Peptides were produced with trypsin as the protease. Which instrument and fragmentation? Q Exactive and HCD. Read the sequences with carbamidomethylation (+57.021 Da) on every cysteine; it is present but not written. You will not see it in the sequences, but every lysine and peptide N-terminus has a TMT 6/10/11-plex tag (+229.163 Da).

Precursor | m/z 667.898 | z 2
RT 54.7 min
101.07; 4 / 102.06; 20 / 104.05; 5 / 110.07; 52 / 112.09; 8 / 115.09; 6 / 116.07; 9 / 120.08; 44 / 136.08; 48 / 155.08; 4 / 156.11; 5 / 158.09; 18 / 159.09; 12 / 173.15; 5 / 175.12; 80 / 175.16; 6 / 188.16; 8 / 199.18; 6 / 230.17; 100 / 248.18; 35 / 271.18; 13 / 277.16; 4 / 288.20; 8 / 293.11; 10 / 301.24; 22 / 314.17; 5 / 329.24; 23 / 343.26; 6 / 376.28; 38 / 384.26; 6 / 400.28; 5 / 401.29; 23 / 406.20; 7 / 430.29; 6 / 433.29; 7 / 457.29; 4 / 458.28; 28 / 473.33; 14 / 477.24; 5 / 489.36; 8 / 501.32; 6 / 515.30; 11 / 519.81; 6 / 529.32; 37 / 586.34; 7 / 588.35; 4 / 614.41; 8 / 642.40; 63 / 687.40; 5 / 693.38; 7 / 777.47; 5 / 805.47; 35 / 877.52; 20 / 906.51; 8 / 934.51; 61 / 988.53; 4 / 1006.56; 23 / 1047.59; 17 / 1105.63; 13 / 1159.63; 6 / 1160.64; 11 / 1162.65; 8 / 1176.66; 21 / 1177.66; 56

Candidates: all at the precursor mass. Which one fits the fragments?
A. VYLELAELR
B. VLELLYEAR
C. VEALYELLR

C, VEALYELLR.

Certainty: confident
Peak labels: [(175.12, "y1"), (288.20, "y2"), (401.29, "y3"), (877.52, "y7"), (1006.56, "y8"), (329.24, "b1"), (458.28, "b2"), (529.32, "b3"), (642.40, "b4"), (805.47, "b5"), (934.51, "b6"), (1047.59, "b7"), (158.09, "y1-NH3"), (271.18, "y2-NH3"), (384.26, "y3-NH3"), (301.24, "a1"), (430.29, "a2"), (501.32, "a3"), (614.41, "a4"), (777.47, "a5"), (906.51, "a6"), (277.16, "int LY"), (293.11, "int YE"), (314.17, "int EAL"), (406.20, "int LYE"), (477.24, "int EALY"), (102.06, "imm(E)"), (112.09, "imm(R-NH3)"), (136.08, "imm(Y)"), (230.17, "tag ion")]